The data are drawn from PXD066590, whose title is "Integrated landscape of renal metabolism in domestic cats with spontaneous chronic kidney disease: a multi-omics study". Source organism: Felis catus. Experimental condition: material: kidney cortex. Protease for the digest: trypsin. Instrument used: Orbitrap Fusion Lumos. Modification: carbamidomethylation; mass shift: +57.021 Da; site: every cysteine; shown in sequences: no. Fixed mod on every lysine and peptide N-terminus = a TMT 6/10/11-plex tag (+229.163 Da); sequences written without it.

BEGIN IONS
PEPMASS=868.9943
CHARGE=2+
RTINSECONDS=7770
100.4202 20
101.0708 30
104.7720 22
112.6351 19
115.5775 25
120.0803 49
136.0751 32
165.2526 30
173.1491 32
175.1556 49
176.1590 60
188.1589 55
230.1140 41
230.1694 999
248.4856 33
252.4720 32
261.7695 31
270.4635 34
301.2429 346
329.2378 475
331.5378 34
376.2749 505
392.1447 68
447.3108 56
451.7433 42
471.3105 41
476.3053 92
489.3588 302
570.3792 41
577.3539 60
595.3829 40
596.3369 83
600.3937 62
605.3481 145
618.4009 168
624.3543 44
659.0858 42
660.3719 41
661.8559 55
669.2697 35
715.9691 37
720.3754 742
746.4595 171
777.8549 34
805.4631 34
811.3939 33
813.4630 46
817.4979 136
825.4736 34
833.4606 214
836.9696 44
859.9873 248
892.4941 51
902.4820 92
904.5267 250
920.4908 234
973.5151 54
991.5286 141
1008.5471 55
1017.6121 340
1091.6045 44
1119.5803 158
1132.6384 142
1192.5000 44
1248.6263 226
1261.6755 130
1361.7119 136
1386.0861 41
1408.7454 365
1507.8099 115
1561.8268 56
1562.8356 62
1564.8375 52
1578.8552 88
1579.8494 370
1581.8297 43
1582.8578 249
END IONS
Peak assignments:
376.27,y(1) +K
489.36,y(2) +L
618.40,y(3) +E
746.46,y(4) +Q
817.50,y(5) +A
904.53,y(6) +S
1017.61,y(7) +L
1132.64,y(8) +D
1261.68,y(9) +E
1408.75,y(10) +F
329.24,b(1) +V
476.31,b(2) +F
605.35,b(3) +E
720.38,b(4) +D
833.46,b(5) +L
920.49,b(6) +S
991.53,b(7) +A
1119.58,b(8) +Q
1248.63,b(9) +E
1361.71,b(10) +L
600.39,y(3)-H2O
902.48,b(6)-H2O
973.52,b(7)-H2O
301.24,a(1)
577.35,a(3)
805.46,a(5)
892.49,a(6)
859.99,p-H2O²⁺
392.14,internal FED
101.07,imm. Q
120.08,imm. F
230.17,cleaved tag
Best candidate: VFEDLSAQELK 0.99
Modifications: only the fixed ones | Molecular formula: C73[13C]8H131N15[15N]2O24 | Monoisotopic mass: 1735.9762 Da | Error: -1.2 ppm | Protein match: Amine oxidase (AOC1, A0ABI7XRB1) | Organism: Felis catus | Measured neutral mass: 1735.974 Da | Residues whose order the peaks leave open: none